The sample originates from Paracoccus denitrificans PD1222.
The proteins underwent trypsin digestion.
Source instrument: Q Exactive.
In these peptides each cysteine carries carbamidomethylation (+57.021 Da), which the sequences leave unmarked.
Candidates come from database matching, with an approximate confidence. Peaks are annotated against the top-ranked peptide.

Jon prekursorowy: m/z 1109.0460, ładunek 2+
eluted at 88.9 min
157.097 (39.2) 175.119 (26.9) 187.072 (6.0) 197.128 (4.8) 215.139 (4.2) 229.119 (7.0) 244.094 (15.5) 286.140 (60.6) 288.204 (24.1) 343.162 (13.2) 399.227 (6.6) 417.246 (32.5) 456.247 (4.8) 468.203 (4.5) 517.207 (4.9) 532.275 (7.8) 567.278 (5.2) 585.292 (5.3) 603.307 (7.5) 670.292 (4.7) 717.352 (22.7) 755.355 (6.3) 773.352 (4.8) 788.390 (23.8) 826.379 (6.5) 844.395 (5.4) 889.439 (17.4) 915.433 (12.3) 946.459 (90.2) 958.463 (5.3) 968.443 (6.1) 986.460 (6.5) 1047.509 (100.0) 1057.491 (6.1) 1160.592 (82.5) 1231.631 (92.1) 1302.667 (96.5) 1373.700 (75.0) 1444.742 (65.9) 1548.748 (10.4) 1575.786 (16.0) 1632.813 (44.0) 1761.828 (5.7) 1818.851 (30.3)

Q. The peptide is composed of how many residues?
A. 23 residues long.

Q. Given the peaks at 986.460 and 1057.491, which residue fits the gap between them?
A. That is a gap of 71.031, so it matches alanine (A) (residue mass 71.037).

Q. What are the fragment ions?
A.
m/z 175.119: y1+
m/z 288.204: y2+
m/z 417.246: y3+
m/z 532.275: y4+
m/z 603.307: y5+
m/z 717.352: y6+
m/z 788.390: y7+
m/z 889.439: y8+
m/z 946.459: y9+
m/z 1047.509: y10+
m/z 1160.592: y11+
m/z 1231.631: y12+
m/z 1302.667: y13+
m/z 1373.700: y14+
m/z 1444.742: y15+
m/z 1575.786: y16+
m/z 1632.813: y17+
m/z 1761.828: y18+
m/z 1818.851: y19+
m/z 157.097: b2+
m/z 286.140: b3+
m/z 399.227: b4+
m/z 456.247: b5+
m/z 585.292: b6+
m/z 773.352: b8+
m/z 844.395: b9+
m/z 915.433: b10+
m/z 986.460: b11+
m/z 1057.491: b12+
m/z 567.278: b6-H2O+
m/z 826.379: b9-H2O+
m/z 968.443: b11-H2O+
m/z 958.463: a11+
m/z 187.072: int(GE)
m/z 197.128: int(LT-H2O)
m/z 215.139: int(LT)
m/z 229.119: int(VE)
m/z 244.094: int(GEG)

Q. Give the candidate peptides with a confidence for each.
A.
  GVEIGEGMAAAALTGTANADEIR 0.99

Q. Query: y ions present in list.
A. y1, y2, y3, y4, y5, y6, y7, y8, y9, y10, y11, y12, y13, y14, y15, y16, y17, y18 and y19.

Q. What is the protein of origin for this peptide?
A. Chorismate synthase (aroC, A1BA52), residues 245 to 267.